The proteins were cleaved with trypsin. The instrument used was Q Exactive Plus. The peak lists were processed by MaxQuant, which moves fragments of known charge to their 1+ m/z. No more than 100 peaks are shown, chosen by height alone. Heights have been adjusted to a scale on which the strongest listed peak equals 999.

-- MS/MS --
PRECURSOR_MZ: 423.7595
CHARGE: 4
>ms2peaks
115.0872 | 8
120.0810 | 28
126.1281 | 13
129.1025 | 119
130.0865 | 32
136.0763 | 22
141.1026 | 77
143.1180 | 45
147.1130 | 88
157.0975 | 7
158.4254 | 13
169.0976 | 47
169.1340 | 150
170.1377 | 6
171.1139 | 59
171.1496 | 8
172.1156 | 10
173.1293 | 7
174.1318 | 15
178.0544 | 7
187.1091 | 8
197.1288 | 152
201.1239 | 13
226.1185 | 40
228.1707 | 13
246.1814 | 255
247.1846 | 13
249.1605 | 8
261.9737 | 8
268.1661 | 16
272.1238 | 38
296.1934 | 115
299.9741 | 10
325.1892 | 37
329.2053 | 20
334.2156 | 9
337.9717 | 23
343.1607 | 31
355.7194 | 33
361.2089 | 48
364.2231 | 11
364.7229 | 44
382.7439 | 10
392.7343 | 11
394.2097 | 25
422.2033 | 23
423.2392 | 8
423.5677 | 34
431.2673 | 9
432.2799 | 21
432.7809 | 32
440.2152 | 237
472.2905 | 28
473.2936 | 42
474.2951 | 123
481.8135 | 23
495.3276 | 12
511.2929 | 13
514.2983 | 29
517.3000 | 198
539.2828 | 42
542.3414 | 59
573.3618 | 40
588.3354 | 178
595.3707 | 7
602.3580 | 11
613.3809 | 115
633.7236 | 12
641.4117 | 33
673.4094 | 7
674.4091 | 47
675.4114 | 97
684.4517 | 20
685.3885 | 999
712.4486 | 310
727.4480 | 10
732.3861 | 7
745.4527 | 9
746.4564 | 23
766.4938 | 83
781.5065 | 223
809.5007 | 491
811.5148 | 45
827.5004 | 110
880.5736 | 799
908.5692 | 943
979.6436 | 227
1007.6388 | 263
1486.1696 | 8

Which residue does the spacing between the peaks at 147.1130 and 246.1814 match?
The residue matching the gap of 99.0684 is valine (V), residue mass 99.0684.

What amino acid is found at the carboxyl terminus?
Lysine, K.

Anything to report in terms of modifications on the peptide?
No.

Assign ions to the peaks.
147.1130 -> y1, 246.1814 -> y2, 361.2089 -> y3, 517.3000 -> y5, 588.3354 -> y6, 685.3885 -> y7, 392.7343 -> y8(2+), 675.4114 -> y14(2+), 542.3414 -> b5, 613.3809 -> b6, 355.7194 -> b7(2+), 809.5007 -> b8, 908.5692 -> b9, 1007.6388 -> b10, 129.1025 -> y1-18, 130.0865 -> y1-17, 228.1707 -> y2-18, 595.3707 -> b6-18, 781.5065 -> a8, 880.5736 -> a9, 979.6436 -> a10, 141.1026 -> int AP-28, 143.1180 -> int VA-28, 157.0975 -> int GV, 169.0976 -> int AP, 169.1340 -> int PV-28, 171.1139 -> int VA, 197.1288 -> int PV, 226.1185 -> int PAG, 268.1661 -> int APV, 272.1238 -> int GVD, 325.1892 -> int VPAG, 343.1607 -> int AGVD, 440.2152 -> int PAGVD, 539.2828 -> int PAGVDV, 170.1377 -> int PV-28 iso1, 172.1156 -> int VA iso1, 247.1846 -> y2 iso1

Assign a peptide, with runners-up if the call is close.
SRVAKAPVVVPAGVDVK (99%)

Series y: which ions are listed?
y1, y2, y3, y5, y6, y7, y8 and y14.

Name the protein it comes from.
Large ribosomal subunit protein uL6 (rplF, P0AG57), residues 2 to 18.